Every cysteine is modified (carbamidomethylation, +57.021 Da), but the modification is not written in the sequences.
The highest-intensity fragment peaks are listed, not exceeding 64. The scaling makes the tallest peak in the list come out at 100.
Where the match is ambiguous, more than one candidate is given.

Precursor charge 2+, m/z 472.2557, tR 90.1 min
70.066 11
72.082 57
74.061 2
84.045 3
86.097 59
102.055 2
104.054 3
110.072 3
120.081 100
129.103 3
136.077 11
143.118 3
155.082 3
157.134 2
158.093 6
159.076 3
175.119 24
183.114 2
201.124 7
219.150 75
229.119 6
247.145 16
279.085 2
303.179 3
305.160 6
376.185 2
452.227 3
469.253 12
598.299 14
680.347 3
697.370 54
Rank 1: FVVEFFR
Probability: 0.99
Lower-ranked matches: none
Modifications: none; Theoretical neutral mass: 942.4963 Da; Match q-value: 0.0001; Source protein: Phosphatidylglycerol--prolipoprotein diacylglyceryl transferase (lgt, A1B461); Residues: 234-240; Protein's organism: Paracoccus denitrificans; Measured neutral mass: 942.497 Da
Peaks accounted for:
70.066 11 ?
72.082 57 immonium V
74.061 2 ?
84.045 3 immonium E-H2O
86.097 59 ?
102.055 2 immonium E
104.054 3 ?
110.072 3 ?
120.081 100 immonium F
129.103 3 ?
136.077 11 ?
143.118 3 ?
155.082 3 ?
157.134 2 ?
158.093 6 y1-NH3
159.076 3 ?
175.119 24 y1
183.114 2 ?
201.124 7 int. VE-CO
219.150 75 a2
229.119 6 int. VE
247.145 16 b2
279.085 2 ?
303.179 3 ?
305.160 6 y2-NH3
376.185 2 int. VEF
452.227 3 y3-NH3
469.253 12 y3
598.299 14 y4
680.347 3 y5-NH3
697.370 54 y5

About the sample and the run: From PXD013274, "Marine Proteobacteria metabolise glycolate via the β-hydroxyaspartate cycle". Material from Paracoccus denitrificans PD1222 was analysed. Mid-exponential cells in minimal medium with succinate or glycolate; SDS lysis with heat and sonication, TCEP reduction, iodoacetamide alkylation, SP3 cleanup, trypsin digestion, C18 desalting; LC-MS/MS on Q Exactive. Conditions of this sample: strain: PD1222; material: cells; time: mid-exponential phase; extract: SDS lysate, tryptic peptides (SP3). The enzyme used for digestion was trypsin. Spectra from Q Exactive.